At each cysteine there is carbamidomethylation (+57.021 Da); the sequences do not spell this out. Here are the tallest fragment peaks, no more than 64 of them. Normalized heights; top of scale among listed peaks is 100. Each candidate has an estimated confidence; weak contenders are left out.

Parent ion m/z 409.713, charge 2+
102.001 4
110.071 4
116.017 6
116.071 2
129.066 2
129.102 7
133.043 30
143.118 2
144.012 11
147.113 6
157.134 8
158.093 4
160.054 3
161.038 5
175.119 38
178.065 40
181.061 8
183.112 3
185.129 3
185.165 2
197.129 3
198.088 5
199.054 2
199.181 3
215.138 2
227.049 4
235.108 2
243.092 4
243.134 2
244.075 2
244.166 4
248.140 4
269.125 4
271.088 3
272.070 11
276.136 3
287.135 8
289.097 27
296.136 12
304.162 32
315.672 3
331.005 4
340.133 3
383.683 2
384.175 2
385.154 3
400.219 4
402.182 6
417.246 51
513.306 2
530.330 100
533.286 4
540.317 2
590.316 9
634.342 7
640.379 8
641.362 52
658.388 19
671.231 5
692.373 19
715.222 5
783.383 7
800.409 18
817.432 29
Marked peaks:
175.119  y1
417.246  y3
530.330  y4
658.388  y6
289.097  b3
402.182  b4
158.093  y1-NH3
400.219  y3-NH3
513.306  y4-NH3
640.379  y6-H2O
641.362  y6-NH3
271.088  b3-H2O
133.043  a1
129.066  int AG
215.138  int LE-CO
243.134  int LE
Proposed peptide: CAGLEIR [0.45]; else CAGLIER [0.45]

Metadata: Sample organism: Mus musculus. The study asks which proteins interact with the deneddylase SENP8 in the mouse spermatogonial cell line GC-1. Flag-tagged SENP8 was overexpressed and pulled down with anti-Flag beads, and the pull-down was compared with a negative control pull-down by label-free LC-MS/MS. Recorded for this sample: strain: GC-1 spermatogonial cell line; material: cell lysate; genotype: Flag-SENP8 overexpression; extract: anti-Flag immunoprecipitation, in-gel digest. Peptides were generated by digestion with trypsin. Data acquired on Orbitrap Fusion Lumos. Multiply charged fragments may be listed at their singly charged m/z, since the data were charge-deconvoluted.